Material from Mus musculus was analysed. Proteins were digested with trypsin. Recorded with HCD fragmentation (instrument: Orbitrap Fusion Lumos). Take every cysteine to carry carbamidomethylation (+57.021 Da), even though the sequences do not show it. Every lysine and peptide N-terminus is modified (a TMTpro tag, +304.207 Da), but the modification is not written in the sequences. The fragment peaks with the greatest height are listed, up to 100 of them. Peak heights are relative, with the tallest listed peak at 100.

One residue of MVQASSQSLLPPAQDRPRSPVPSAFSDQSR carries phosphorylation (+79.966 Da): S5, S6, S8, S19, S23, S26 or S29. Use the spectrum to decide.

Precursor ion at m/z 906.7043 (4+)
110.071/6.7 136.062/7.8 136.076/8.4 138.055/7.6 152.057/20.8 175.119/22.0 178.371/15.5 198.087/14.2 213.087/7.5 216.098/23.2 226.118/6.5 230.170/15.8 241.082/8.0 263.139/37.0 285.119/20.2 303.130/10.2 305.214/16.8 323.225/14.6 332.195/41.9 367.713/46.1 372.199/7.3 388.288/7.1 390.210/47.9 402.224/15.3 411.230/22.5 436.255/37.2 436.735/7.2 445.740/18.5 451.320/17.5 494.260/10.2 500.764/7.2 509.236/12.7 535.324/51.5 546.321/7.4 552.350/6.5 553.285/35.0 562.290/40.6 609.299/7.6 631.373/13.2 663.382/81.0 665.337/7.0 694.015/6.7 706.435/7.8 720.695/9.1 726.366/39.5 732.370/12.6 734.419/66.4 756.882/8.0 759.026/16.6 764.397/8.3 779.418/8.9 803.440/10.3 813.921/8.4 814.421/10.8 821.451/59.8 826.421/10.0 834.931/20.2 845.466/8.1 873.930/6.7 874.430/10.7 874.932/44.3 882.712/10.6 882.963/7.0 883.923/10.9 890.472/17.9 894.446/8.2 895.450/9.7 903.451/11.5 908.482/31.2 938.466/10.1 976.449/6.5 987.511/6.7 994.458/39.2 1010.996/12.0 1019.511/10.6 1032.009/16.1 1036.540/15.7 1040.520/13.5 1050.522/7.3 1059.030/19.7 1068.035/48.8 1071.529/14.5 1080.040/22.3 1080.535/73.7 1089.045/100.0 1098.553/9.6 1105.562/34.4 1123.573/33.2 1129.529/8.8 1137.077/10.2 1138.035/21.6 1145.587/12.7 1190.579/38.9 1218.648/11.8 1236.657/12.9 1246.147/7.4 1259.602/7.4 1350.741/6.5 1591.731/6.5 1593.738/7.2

site: S19 | peptide: MVQASSQSLLPPAQDRPRS[Phospho]PVPSAFSDQSR. The evidence from y9 at 994.458 and y11 at 1190.579 fits S19 and not S23. y9 at 994.458 and y11 at 1190.579 will fit S19 but will not fit S26. Agreement with y3 at 390.210, y9 at 994.458 and y11 at 1190.579 is found for S19 but not for S29.

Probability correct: 0.99
Ions assigned:
- 175.119: y1
- 198.087: SQ-H2O internal
- 216.098: SQ internal
- 285.119: SSQ-H2O internal
- 303.130: SSQ internal
- 305.214: whole tag
- 372.199: y3-H2O
- 390.210: y3
- 436.255: b1
- 509.236: PPAQD internal
- 535.324: b2
- 663.382: b3
- 665.337: PPAQDR internal
- 734.419: b4
- 756.882: y14-H3PO4²⁺
- 759.026: y20³⁺
- 803.440: b5-H2O
- 821.451: b5
- 834.931: y15-H3PO4²⁺
- 883.923: y15²⁺
- 890.472: b6-H2O
- 908.482: b6
- 976.449: y9-H2O
- 994.458: y9
- 1019.511: b7-NH3
- 1036.540: b7
- 1040.520: b26³⁺
- 1089.045: y20-H3PO4²⁺
- 1105.562: b8-H2O
- 1123.573: b8
- 1129.529: y20-NH3²⁺
- 1138.035: y20²⁺
- 1145.587: y21-H3PO4²⁺
- 1190.579: y11
- 1218.648: b9-H2O
- 1236.657: b9
- 1259.602: y12-H3PO4